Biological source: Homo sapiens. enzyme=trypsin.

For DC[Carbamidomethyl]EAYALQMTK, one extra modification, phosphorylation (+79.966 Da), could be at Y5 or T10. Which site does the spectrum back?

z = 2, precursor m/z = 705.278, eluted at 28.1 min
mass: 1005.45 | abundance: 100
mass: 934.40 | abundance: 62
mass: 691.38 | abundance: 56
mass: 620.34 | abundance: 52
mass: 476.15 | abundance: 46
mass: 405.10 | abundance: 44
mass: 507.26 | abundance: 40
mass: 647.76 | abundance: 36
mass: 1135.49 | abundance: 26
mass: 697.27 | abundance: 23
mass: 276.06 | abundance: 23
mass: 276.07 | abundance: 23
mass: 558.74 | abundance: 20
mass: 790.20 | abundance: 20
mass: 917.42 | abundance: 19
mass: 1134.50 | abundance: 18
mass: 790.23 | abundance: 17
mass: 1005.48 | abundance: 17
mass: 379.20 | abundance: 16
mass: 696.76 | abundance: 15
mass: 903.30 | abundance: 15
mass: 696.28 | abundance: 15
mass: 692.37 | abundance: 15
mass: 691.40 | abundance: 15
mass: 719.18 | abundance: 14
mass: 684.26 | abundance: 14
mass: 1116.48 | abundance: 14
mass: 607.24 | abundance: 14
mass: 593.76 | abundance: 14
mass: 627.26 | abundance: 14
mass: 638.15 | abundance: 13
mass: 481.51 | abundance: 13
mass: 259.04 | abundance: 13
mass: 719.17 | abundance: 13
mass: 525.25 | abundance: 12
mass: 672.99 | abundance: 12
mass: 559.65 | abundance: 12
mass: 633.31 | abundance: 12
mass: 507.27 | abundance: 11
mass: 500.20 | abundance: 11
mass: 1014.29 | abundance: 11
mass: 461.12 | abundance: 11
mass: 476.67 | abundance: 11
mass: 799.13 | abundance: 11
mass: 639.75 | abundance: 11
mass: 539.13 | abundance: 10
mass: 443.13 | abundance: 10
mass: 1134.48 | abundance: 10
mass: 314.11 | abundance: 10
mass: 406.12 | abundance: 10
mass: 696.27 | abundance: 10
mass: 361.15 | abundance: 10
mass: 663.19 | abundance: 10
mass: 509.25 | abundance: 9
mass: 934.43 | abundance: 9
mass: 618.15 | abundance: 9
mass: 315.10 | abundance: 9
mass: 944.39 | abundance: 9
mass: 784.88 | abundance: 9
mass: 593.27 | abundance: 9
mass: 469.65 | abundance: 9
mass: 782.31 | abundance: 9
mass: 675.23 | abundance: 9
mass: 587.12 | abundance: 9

ion(s): y4 at 507.26, y5 at 620.34 and y6 at 691.38 | fits: Y5 | does not fit: T10. DC[Carbamidomethyl]EAY[Phospho]ALQMTK, with Y5 as the site.

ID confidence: 0.99
Identified fragments: {"276.06": "b2", "361.15": "QMT internal", "379.20": "y3", "405.10": "b3", "476.15": "b4", "507.26": "y4", "558.74": "y9-H2O^2", "620.34": "y5", "647.76": "y10^2", "691.38": "y6", "696.27": "parent-H2O^2", "696.76": "parent-NH3^2", "719.18": "b5", "790.20": "b6", "903.30": "b7", "934.40": "y7", "1005.45": "y8", "1116.48": "y9-H2O", "1134.48": "y9"}